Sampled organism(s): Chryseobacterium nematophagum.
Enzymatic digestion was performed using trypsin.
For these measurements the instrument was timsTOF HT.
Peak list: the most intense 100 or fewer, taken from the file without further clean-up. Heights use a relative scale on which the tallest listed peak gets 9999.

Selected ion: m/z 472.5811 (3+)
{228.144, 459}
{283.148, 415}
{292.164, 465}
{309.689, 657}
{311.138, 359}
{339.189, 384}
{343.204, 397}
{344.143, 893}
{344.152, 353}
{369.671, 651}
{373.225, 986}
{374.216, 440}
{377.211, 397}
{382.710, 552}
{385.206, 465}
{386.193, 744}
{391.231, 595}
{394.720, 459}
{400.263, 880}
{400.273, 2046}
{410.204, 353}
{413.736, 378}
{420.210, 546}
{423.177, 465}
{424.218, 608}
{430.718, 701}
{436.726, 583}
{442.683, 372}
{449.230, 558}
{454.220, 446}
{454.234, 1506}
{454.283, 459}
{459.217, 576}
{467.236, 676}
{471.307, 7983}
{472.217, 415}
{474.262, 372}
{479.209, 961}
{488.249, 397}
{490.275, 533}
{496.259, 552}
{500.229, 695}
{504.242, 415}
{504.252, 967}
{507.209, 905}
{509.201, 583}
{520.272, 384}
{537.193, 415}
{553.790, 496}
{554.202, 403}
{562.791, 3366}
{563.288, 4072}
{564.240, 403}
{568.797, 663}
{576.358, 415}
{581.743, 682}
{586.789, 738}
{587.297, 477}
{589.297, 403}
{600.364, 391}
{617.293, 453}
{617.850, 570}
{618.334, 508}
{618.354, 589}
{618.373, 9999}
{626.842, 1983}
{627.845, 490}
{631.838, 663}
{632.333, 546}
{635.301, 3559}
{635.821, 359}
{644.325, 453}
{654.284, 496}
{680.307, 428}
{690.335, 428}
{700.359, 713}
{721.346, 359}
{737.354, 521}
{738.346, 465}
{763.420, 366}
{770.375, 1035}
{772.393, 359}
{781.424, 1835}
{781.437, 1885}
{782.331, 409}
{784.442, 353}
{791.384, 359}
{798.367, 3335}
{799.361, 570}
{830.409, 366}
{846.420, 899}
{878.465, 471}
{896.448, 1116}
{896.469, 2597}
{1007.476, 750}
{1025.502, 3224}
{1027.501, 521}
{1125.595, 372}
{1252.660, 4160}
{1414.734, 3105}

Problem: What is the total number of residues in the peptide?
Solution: A total of 11 residues.

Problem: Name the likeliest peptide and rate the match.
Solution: YKVEDYFARPK, firm, 99%

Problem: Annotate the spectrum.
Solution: y3 (400.263); y5 (618.373); y5²⁺ (309.689); y6 (781.437); y7 (896.469); y8 (1025.502); y9²⁺ (562.791); y10 (1252.660); y10²⁺ (626.842); b2 (292.164); b3 (391.231); b4 (520.272); b5 (635.301); b6 (798.367); b9²⁺ (586.789); y4-NH3 (454.283); y6-NH3²⁺ (382.710); y7-H2O (878.465); y8-H2O (1007.476); y8-H2O²⁺ (504.252); y9-H2O²⁺ (553.790); y10-NH3²⁺ (618.334); b3-H2O (373.225); b5-H2O (617.293); b8-NH3²⁺ (500.229); a6 (770.375); internal AR (228.144); internal YF (311.138); internal VED (344.143); internal VEDY (507.209); y9²⁺ iso1 (563.288)

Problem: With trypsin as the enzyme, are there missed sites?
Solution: The missed-cleavage count is 1, with no cut after K2.